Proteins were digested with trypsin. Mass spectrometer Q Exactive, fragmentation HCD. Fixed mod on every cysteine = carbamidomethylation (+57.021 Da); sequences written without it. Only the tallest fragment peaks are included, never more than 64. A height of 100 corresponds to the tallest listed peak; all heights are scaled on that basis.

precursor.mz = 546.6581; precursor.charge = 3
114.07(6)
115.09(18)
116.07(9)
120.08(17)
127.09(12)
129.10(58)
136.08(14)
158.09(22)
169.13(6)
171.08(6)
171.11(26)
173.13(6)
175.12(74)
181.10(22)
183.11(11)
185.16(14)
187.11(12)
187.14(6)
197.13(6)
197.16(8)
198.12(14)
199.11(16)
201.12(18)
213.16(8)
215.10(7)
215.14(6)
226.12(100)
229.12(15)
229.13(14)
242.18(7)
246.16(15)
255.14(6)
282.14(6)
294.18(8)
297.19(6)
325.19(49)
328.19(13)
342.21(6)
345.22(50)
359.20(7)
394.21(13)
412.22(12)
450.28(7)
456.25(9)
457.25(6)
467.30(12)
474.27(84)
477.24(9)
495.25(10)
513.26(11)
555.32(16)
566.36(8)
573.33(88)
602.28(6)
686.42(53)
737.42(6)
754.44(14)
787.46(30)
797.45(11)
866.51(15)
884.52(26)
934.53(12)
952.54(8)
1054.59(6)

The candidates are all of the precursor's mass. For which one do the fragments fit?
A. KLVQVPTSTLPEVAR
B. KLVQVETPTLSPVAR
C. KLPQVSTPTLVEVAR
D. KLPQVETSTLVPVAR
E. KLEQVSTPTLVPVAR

Option C: KLPQVSTPTLVEVAR.

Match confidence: 0.99
Peak identities:
* 158.09 = y1-NH3
* 171.11 = int VA
* 175.12 = y1
* 181.10 = int TP-H2O
* 185.16 = int LV-CO
* 187.11 = int VS
* 187.14 = int TL-CO
* 197.13 = int TL-H2O
* 198.12 = int PQ-CO
* 199.11 = int TP
* 201.12 = int VE-CO
* 213.16 = int LV
* 215.14 = int TL
* 226.12 = int PQ
* 229.12 = int VE
* 229.13 = y2-NH3
* 242.18 = b2
* 246.16 = y2
* 325.19 = int PQV
* 345.22 = y3
* 412.22 = int PQVS
* 456.25 = y4-H2O
* 467.30 = b4
* 474.27 = y4
* 513.26 = int PQVST
* 555.32 = y5-H2O
* 566.36 = b5
* 573.33 = y5
* 686.42 = y6
* 737.42 = b7-NH3
* 754.44 = b7
* 787.46 = y7
* 866.51 = y8-H2O
* 884.52 = y8
* 934.53 = b9-H2O
* 952.54 = b9
* 1054.59 = y10-H2O